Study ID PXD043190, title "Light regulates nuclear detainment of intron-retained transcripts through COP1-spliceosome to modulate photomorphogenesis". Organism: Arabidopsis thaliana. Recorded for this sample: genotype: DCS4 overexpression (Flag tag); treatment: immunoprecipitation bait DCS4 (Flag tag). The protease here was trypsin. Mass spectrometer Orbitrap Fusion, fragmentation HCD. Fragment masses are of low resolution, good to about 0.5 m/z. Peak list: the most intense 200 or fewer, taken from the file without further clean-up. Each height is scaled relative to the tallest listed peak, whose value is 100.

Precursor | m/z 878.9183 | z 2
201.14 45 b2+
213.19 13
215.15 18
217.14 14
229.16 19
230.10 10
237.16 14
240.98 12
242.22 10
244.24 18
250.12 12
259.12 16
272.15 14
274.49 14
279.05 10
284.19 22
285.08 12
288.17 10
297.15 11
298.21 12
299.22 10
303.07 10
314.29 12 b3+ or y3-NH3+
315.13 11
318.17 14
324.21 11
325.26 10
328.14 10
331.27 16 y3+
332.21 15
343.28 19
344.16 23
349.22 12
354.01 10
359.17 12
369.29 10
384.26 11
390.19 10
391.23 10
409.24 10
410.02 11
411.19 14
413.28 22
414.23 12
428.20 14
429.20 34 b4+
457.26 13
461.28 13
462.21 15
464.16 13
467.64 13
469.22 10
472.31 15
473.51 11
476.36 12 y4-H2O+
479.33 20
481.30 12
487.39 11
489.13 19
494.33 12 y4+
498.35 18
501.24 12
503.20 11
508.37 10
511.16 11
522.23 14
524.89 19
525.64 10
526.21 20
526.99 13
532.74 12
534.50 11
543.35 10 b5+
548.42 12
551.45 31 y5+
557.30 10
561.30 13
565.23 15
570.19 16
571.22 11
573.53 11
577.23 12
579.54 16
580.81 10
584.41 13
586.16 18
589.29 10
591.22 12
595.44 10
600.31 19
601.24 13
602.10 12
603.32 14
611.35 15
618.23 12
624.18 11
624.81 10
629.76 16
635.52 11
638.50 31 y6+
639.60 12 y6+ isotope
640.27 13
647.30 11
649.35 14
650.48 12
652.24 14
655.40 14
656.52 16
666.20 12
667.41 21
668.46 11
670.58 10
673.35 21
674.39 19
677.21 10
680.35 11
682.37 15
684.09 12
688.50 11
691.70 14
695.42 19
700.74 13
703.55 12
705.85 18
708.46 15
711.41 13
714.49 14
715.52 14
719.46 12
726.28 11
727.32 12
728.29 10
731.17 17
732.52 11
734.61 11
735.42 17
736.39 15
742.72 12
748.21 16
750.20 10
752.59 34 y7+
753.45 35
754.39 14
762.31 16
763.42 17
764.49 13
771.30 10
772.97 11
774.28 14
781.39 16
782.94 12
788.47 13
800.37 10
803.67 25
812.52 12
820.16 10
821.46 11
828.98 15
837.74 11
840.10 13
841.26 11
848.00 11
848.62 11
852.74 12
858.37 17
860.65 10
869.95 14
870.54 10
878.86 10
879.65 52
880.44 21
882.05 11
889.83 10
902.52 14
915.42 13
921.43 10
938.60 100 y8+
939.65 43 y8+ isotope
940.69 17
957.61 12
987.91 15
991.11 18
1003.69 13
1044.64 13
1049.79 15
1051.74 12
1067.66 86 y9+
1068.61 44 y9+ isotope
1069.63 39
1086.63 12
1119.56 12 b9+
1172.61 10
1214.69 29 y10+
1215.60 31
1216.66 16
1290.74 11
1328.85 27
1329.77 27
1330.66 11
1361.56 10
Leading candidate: SLLDNFEWNSGYGVR
Estimated confidence: 99%
PTMs: none; Mass error: +0.2 ppm; Explained intensity: 18%; Bonds covered: 10 of 14; Order not fixed by the main ion series: S1-L2, L3-D4, G13-R15